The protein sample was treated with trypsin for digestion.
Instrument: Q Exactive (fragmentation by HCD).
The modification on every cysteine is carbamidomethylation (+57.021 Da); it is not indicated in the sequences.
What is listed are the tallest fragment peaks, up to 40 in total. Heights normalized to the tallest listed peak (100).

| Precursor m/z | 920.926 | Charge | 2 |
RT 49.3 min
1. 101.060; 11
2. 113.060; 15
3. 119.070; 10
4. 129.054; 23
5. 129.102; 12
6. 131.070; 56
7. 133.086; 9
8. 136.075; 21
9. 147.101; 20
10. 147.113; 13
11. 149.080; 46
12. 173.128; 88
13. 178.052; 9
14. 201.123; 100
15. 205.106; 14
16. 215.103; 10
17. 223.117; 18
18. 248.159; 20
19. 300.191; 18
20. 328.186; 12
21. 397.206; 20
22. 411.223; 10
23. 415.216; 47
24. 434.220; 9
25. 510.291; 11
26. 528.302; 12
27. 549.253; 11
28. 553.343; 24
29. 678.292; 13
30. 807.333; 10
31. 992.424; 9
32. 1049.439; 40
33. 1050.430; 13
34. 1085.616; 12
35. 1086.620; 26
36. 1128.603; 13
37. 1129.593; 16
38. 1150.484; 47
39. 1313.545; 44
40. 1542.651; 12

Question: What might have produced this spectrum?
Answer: SIVDLYTGNAEEDADTK [99%]

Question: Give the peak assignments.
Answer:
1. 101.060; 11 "unassigned"
2. 113.060; 15 "unassigned"
3. 119.070; 10 "unassigned"
4. 129.054; 23 "unassigned"
5. 129.102; 12 "y1-H2O"
6. 131.070; 56 "unassigned"
7. 133.086; 9 "unassigned"
8. 136.075; 21 "Imm-Y"
9. 147.101; 20 "unassigned"
10. 147.113; 13 "y1"
11. 149.080; 46 "unassigned"
12. 173.128; 88 "a2"
13. 178.052; 9 "unassigned"
14. 201.123; 100 "b2"
15. 205.106; 14 "unassigned"
16. 215.103; 10 "int VD"
17. 223.117; 18 "unassigned"
18. 248.159; 20 "y2"
19. 300.191; 18 "b3"
20. 328.186; 12 "int IVD"
21. 397.206; 20 "b4-H2O"
22. 411.223; 10 "unassigned"
23. 415.216; 47 "b4"
24. 434.220; 9 "y4"
25. 510.291; 11 "b5-H2O"
26. 528.302; 12 "b5"
27. 549.253; 11 "y5"
28. 553.343; 24 "unassigned"
29. 678.292; 13 "y6"
30. 807.333; 10 "y7"
31. 992.424; 9 "y9"
32. 1049.439; 40 "y10"
33. 1050.430; 13 "unassigned"
34. 1085.616; 12 "unassigned"
35. 1086.620; 26 "unassigned"
36. 1128.603; 13 "unassigned"
37. 1129.593; 16 "unassigned"
38. 1150.484; 47 "y11"
39. 1313.545; 44 "y12"
40. 1542.651; 12 "unassigned"